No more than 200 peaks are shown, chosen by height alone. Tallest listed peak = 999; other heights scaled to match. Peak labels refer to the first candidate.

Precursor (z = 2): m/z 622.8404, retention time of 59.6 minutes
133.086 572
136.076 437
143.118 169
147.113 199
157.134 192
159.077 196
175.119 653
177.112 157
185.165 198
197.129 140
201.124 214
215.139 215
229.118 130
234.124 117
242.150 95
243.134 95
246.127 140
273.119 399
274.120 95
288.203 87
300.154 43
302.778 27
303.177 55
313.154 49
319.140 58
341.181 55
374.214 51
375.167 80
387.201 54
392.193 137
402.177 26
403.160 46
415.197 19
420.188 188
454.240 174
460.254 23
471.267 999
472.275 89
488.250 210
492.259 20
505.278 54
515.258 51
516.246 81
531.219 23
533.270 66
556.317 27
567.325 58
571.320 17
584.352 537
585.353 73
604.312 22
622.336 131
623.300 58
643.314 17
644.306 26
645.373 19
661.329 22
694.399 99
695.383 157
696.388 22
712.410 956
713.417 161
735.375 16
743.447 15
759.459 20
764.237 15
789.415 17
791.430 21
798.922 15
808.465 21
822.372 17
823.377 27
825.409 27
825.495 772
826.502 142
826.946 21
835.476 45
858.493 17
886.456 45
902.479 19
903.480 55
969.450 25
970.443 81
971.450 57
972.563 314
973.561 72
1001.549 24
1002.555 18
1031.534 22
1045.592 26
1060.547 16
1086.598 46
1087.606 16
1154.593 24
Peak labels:
175.119: y1 +R
303.177: y2 +Q
374.214: y3 +A
471.267: y4 +P
584.352: y5 +L
712.410: y6 +Q
825.495: y7 +L
972.563: y8 +F
1086.598: y9 +N
159.077: b2 +TG
273.119: b3 +N
420.188: b4 +F
533.270: b5 +L
661.329: b6 +Q
454.240: y4-NH3
567.325: y5-NH3
695.383: y6-NH3
808.465: y7-NH3
402.177: b4-H2O
403.160: b4-NH3
515.258: b5-H2O
516.246: b5-NH3
643.314: b6-H2O
644.306: b6-NH3
392.193: a4
505.278: a5
242.150: int. LQ
319.140: int. GNF
274.120: b3 M+1
472.275: y4 M+1
585.353: y5 M+1
696.388: y6-NH3 M+1
713.417: y6 M+1
826.502: y7 M+1
973.561: y8 M+1
1087.606: y9 M+1
Peptide matches:
1. TGNFLQLPAQR [high]
Elemental formula: C55H89N17O16; Precursor mass error: -0.9 ppm; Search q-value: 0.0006; Measured neutral mass: 1243.666 Da; Residues whose order the peaks leave open: T1-G2

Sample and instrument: Proteolysis was carried out with trypsin. MS used: Q Exactive.